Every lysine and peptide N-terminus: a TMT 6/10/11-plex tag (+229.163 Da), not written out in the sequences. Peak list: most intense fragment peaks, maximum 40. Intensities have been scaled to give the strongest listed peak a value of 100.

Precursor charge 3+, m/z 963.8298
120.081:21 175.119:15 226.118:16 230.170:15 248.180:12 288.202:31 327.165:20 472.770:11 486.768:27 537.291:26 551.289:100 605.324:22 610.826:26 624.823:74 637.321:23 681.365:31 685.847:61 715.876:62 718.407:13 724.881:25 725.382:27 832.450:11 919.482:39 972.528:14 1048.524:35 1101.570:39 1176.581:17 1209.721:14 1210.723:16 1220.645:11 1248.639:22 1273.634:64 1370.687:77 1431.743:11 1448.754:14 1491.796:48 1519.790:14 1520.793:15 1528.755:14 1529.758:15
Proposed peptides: {"RSEIQEEFLSAPPQESNLSTELR": "confident"}
Bond coverage: 15 of 22
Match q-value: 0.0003
Protein: LD21067p (PAPLA1, Q9VLS7)
Interpreted peaks:
551.289,b7^2
1370.687,y12
624.823,b8^2
1273.634,y11
715.876,b10-18^2
685.847,y12^2
1491.796,a11
919.482,y8
1101.570,b7
1048.524,y9
681.365,b9^2
288.202,y2
486.768,b6^2
725.382,b10^2+i
724.881,b10^2
637.321,y11^2
605.324,y5
1248.639,b8
120.081,immonium F
1176.581,y10
226.118,int PQ
230.170,whole tag
1520.793,b11+i
175.119,y1
1529.758,y14+i
972.528,b6
1519.790,b11
1528.755,y14
1448.754,b10
718.407,y6
832.450,y7
1220.645,a8

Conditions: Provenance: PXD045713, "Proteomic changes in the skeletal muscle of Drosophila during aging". The sample material stems from Drosophila melanogaster. The sample: run type: fraction series; strain: w1118; material: thorax (skeletal muscle), male; mixed conditions: age 1 week and 8 weeks; fraction: 3. The protein sample was treated with trypsin for digestion. Instrument: Orbitrap Fusion (fragmentation by HCD).